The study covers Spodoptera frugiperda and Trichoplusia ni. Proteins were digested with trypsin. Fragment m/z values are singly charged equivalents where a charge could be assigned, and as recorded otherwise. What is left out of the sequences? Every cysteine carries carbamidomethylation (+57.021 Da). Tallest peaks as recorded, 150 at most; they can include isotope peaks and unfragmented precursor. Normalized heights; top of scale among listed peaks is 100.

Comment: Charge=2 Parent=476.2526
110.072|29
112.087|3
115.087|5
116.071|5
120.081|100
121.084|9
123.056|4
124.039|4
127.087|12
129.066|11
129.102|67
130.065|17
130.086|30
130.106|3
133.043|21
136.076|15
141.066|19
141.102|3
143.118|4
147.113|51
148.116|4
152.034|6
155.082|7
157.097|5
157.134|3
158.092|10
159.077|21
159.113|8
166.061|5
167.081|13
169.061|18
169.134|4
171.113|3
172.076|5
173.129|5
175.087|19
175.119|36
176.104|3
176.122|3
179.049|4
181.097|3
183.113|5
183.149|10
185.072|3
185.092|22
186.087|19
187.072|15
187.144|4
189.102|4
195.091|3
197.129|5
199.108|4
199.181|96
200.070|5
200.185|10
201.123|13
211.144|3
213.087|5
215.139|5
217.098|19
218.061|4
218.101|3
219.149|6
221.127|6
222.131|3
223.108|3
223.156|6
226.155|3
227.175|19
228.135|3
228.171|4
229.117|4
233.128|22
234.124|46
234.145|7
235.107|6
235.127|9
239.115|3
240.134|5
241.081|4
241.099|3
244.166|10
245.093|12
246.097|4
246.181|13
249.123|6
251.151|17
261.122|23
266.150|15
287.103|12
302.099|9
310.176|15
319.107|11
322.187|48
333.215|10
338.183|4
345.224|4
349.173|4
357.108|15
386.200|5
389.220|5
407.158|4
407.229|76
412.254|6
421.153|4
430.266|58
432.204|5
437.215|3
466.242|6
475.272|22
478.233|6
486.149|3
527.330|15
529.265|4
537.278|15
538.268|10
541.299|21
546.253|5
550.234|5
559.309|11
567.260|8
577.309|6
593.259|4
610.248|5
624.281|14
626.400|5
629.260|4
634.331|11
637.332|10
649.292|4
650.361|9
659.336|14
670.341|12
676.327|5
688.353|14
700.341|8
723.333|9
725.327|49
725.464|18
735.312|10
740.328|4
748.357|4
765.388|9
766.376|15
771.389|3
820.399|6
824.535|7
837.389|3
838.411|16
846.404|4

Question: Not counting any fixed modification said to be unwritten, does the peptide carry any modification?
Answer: No, there is none to report.

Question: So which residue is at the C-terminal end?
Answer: K, that is, lysine.

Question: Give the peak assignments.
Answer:
147.113 → y(1)
310.176 → y(2)
407.229 → y(3)
567.260 → y(4)
624.281 → y(5)
725.327 → y(6)
838.411 → y(7)
227.175 → b(2)
129.102 → y(1)-H2O
130.086 → y(1)-NH3
389.220 → y(3)-H2O
550.234 → y(4)-NH3
820.399 → y(7)-H2O
199.181 → a(2)
319.107 → int(TGC)
421.153 → int(CPY)
133.043 → imm(C(cam))
136.076 → imm(Y)
130.106 → y(1)-H2O iso1
148.116 → y(1) iso1
200.185 → a(2) iso1

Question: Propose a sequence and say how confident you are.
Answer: ILTGCPYK
Estimated probability: 0.99
Could also be: -

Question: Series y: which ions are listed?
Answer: y1, y2, y3, y4, y5, y6 and y7.

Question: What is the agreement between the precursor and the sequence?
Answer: The calculated value is m/z 476.2520, and the resulting error is +1.2 ppm.